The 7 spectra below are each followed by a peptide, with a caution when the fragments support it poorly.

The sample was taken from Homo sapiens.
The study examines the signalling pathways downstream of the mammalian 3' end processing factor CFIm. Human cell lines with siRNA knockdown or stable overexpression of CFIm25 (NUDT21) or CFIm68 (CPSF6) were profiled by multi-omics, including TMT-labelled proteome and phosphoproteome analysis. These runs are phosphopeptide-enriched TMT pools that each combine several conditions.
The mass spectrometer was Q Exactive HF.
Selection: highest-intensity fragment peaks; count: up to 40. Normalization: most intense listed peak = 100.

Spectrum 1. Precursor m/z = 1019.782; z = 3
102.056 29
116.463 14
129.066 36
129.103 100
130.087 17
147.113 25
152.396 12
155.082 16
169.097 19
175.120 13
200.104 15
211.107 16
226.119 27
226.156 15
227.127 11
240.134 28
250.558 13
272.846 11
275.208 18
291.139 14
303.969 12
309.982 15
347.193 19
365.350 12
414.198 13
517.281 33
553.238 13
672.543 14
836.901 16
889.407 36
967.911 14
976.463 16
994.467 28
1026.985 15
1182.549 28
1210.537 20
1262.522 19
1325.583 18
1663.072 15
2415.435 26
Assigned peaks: none made
Best candidate: unknown

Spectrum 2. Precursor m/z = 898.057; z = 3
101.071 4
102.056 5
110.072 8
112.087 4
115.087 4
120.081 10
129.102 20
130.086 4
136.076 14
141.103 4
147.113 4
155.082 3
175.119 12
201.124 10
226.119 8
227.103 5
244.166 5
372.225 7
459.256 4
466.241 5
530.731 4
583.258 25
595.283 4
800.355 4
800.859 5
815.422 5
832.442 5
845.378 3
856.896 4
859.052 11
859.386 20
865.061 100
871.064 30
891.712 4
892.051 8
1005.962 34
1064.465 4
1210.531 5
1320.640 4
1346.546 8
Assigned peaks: none made
Best candidate: no confident match

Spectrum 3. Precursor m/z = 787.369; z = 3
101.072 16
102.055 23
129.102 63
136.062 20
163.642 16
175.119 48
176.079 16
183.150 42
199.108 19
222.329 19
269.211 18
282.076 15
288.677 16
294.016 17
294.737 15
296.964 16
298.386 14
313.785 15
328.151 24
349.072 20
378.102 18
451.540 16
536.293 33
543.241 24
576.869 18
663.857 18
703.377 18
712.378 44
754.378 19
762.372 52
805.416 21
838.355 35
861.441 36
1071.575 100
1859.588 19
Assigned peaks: none made
Best candidate: no reliable match

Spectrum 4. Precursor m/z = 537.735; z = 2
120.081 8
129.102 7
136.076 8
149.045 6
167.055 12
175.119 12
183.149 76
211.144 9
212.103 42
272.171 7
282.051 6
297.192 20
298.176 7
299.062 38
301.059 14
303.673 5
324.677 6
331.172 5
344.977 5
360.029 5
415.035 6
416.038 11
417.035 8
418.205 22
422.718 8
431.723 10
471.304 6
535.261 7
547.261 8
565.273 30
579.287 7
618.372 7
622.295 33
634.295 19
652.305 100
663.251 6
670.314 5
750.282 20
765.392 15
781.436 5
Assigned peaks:
120.08 immonium F
175.12 y1
183.15 int. PI-CO
211.14 int. PI
212.10 b3
298.18 int. PIS
331.17 y3-H3PO4
418.21 y4-H3PO4
431.72 y8-H3PO4 2+
565.27 y5-H3PO4
652.31 y6-H3PO4
663.25 y5
750.28 y6
765.39 y7-H3PO4
Best candidate: GGPISFSS(ph)SR, 0.45; GGPISFSSS(ph)R, 0.40; GGPISFS(ph)SSR, 0.10
The peaks do not settle the modification site.

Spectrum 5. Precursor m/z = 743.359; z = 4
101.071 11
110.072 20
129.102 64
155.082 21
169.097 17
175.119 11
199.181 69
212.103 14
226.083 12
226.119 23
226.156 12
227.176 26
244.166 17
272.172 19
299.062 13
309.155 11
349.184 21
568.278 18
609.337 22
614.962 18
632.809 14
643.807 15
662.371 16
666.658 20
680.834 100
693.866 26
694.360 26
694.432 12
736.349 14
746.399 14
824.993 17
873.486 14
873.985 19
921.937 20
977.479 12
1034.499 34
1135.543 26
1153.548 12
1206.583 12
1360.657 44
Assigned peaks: none made
Best candidate: no reliable match

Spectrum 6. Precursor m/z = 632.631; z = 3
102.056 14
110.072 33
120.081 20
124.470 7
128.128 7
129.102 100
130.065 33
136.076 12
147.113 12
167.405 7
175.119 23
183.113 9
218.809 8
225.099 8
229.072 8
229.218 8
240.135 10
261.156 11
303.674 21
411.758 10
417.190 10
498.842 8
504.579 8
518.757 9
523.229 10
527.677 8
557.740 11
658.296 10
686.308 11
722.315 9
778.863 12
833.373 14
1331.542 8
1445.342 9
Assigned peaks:
102.06 immonium E
110.07 immonium H
120.08 immonium F
129.10 y1-H2O
147.11 y1
261.16 y2
417.19 y6 2+
523.23 y8 2+
557.74 y9-H3PO4 2+
686.31 y5
722.32 y12-H3PO4 2+
778.86 y13-H3PO4 2+
833.37 y6
Best candidate: KLIESLS(ph)PDFC(cam)HQNK, 0.95

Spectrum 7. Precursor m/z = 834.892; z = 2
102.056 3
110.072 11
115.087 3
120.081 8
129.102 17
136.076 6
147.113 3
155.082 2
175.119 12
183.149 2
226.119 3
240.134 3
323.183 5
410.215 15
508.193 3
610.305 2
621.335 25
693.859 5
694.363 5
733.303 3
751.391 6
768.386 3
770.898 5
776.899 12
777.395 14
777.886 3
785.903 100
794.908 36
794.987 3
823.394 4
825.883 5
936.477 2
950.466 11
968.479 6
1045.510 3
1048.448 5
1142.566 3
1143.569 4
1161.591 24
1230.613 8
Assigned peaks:
102.06 immonium E
120.08 immonium F
175.12 y1
226.12 int. PQ
323.18 b3-H2O
410.22 b4-H3PO4
508.19 b4
621.34 y5
693.86 y12-H3PO4 2+
694.36 y12-H3PO4 2+ 13C
733.30 b6
785.90 p-H3PO4 2+
823.39 y7
825.88 p-H2O 2+
936.48 y8
950.47 b9-H3PO4
1048.45 b9
1161.59 y10
1230.61 y11-H3PO4
Best candidate: SPRS(ph)PQLSDFGLER, 0.55; S(ph)PRSPQLSDFGLER, 0.45
The peaks do not settle the modification site.